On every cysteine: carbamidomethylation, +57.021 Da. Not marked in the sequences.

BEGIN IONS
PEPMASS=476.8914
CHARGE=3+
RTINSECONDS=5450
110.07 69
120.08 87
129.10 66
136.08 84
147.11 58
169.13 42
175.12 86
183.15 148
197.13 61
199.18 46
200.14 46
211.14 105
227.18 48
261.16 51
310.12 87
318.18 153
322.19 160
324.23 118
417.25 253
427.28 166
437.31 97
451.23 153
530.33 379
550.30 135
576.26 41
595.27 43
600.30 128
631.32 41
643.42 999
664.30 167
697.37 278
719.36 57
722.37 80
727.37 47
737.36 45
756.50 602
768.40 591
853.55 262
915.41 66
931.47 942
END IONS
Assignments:
* 175.12 = y1 +R
* 322.19 = y2 +F
* 451.23 = y3 +E
* 550.30 = y4 +V
* 697.37 = y5 +F
* 768.40 = y6 +A
* 931.47 = y7 +Y
* 310.12 = DGH internal
* 110.07 = immonium H
* 120.08 = immonium F
* 136.08 = immonium Y
Suggested sequence: STDGHYAFVEFR
P(correct): 99%
Alternative assignments: none close
Modified residues: none
Precursor mass error: +3.8 ppm
Explained intensity: 38%
Bond coverage: 7 of 11
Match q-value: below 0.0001

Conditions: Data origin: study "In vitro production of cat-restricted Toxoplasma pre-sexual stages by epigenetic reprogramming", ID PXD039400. The study covers Homo sapiens and Toxoplasma gondii RH. Experimental condition: strain: RH AP2XII-1 mAID / AP2XI-2 mAID; material: infected human foreskin fibroblast cells; genotype: AP2XII-1 and AP2XI-2 conditional double knockdown (auxin-inducible degron); treatment: indole-3-acetic acid (AP2 depletion); time: 48 h; medium: DMEM with 10% fetal bovine serum. Protease for the digest: trypsin. The experiment used Q Exactive HF as its mass spectrometer.